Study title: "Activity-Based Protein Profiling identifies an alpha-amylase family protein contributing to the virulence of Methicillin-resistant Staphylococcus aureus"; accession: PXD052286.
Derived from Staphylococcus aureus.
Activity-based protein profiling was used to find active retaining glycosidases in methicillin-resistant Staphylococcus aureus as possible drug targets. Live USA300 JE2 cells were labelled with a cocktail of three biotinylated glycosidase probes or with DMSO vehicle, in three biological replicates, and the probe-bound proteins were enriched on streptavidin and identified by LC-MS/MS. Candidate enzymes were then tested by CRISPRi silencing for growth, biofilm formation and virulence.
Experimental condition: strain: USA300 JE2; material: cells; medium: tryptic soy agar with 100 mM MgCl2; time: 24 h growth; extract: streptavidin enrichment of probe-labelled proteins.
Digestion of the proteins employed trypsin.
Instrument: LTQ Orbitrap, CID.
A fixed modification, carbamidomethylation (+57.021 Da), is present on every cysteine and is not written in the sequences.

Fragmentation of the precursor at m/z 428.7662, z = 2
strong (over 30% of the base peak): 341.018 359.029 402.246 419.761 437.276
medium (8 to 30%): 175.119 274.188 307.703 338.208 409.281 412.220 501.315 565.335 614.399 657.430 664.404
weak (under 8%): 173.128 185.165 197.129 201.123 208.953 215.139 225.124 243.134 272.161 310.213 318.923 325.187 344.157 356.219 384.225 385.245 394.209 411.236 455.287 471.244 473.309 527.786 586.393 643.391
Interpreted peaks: 175.119 -> y1 +R; 274.188 -> y2 +V; 402.246 -> y3 +Q; 501.315 -> y4 +V; 614.399 -> y5 +L; 307.703 -> y5++; 243.134 -> b2 +EL; 356.219 -> b3 +L; 455.287 -> b4 +V; 225.124 -> b2-H2O; 338.208 -> b3-H2O; 437.276 -> b4-H2O; 565.335 -> b5-H2O; 664.404 -> b6-H2O; 215.139 -> a2; 419.761 -> parent-H2O++
ID: ELLVQVR (very strong)
Formula: C38H69N11O11
Calculated mass: 855.5178 Da
Precursor error: +0.1 ppm
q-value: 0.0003
From protein: Aminomethyltransferase (gcvT, P64224)
Location: 341-347
Species: Staphylococcus aureus
Neutral mass: 855.518 Da
Order taken from the database: E1-L2